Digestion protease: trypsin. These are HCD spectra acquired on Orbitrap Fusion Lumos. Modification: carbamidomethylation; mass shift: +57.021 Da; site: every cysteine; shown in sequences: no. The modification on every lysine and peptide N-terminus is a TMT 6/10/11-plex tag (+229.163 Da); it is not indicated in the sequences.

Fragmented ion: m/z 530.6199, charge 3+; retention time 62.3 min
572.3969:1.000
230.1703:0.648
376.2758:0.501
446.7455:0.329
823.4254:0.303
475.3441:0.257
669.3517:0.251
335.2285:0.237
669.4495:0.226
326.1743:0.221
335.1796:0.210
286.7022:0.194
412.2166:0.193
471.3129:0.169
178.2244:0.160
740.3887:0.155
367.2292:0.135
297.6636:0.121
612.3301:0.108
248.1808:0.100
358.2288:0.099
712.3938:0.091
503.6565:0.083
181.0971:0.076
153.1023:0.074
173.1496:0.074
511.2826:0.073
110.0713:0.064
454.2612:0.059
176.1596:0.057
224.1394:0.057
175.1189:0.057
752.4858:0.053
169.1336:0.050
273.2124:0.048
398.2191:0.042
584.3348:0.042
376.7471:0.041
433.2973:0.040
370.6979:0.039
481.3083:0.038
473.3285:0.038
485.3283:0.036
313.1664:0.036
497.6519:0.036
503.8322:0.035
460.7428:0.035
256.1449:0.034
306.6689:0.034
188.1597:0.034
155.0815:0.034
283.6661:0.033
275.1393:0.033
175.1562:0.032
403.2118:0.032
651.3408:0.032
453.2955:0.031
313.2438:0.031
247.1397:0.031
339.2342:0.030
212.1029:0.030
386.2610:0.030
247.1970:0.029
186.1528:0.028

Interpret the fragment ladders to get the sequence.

The precursor at m/z 530.6199 with charge 3+ has a neutral mass of 1588.838 Da.

Stepping through the y ions from the C-terminus, beginning from water plus a proton (19.018):
y1 376.2758: +357.2580 = K(+229.16)
y2 475.3441: +99.0683 = V
y3 572.3969: +97.0528 = P
y4 669.4495: +97.0526 = P
Last y ion to MH+: 920.40 = a stretch that the mass alone does not identify

We read the b series from the N-terminus, starting from a proton (1.007):
b1 367.2292: +366.2219 = H with the terminal +229.16
b2 454.2612: +87.0320 = S
b3 511.2826: +57.0214 = G
b4 612.3301: +101.0475 = T
b5 669.3517: +57.0216 = G
b6 740.3887: +71.0370 = A

From b 740.3887, y 669.4495 and the neutral mass: 181.01 = T(+79.97)

HSGTGAT[Phospho]PPVK matches; calculated mass 1588.838 Da.

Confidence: 0.99
What each peak is: 110.0713 (immonium H), 230.1703 (whole tag), 247.1397 (b3-H2O(2+)), 256.1449 (b3(2+)), 286.7022 (y3(2+)), 297.6636 (b4-H2O(2+)), 306.6689 (b4(2+)), 326.1743 (b5-H2O(2+)), 335.1796 (b5(2+)), 335.2285 (y4(2+)), 339.2342 (a1), 367.2292 (b1), 370.6979 (b6(2+)), 376.2758 (y1), 376.7471 (y5-H3PO4(2+)), 412.2166 (b7-H3PO4(2+)), 454.2612 (b2), 460.7428 (b8-H3PO4(2+)), 475.3441 (y2), 511.2826 (b3), 572.3969 (y3), 584.3348 (a4), 612.3301 (b4), 651.3408 (b5-H2O), 669.3517 (b5), 669.4495 (y4), 712.3938 (a6), 740.3887 (b6), 752.4858 (y5-H3PO4), 823.4254 (b7-H3PO4)